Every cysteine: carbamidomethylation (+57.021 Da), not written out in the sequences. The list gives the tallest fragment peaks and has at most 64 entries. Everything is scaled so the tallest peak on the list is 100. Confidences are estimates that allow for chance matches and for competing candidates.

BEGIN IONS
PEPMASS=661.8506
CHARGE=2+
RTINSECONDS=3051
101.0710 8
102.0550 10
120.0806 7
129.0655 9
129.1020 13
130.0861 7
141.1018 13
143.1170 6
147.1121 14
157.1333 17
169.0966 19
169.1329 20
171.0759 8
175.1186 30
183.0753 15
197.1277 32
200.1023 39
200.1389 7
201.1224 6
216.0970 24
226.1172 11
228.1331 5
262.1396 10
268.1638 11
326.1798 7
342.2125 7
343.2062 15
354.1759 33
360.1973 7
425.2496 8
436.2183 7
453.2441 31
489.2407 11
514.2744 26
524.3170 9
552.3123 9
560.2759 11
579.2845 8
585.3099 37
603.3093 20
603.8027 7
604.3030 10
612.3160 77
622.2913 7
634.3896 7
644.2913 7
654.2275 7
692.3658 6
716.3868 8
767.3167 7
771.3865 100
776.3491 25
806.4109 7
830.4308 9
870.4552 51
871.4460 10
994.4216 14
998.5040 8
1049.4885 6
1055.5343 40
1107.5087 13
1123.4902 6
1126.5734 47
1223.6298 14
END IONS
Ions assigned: 771.3865 [y7], 612.3160 [y12^2+], 870.4552 [y8], 1126.5734 [y11], 1055.5343 [y10], 585.3099 [y6], 354.1759 [internal PAGQ], 197.1277 [b2], 453.2441 [b5], 175.1186 [y1], 514.2744 [y5], 169.1329 [a2], 169.0966 [internal PA], 343.2062 [y3], 1223.6298 [y12], 141.1018 [internal PA-28], 268.1638 [b3], 226.1172 [internal PAG], 604.3030 [y12-17^2+ isotope], 524.3170 [a6], 129.0655 [internal AG], 552.3123 [b6], 101.0710 [imm. Q], 425.2496 [a5], 998.5040 [y9], 436.2183 [b5-17], 603.8027 [y12-17^2+], 326.1798 [y3-17], 200.1389 [internal QV-28], 228.1331 [internal QV]
Match: VPAGQVWAGNPAR
Assignment confidence: 99%
PTMs: none
Formula: C59H91N19O16
Theoretical neutral mass: 1321.6891 Da
Precursor mass error: -1.9 ppm
Share of listed intensity explained: 65%
Bond coverage: 10 of 12
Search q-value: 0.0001
Source protein: Uncharacterized protein (AXG93_1052s1320, A0A176VU33)
Organism: Marchantia polymorpha
Order not shown by the fragments: G9-N10, P11-A12

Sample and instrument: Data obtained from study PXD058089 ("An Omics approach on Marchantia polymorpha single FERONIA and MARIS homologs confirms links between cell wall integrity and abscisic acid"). The sample comes from Marchantia polymorpha. Sample conditions: run type: fraction series; material: thallus with rhizoids; pooled conditions: Tak-1, Tak-2, Mpfer-1, Mpmri-1; extract: strong cation exchange fractionation; fraction: SCX fraction 6. The digestion used trypsin. Spectra were recorded on Q Exactive Plus using HCD fragmentation.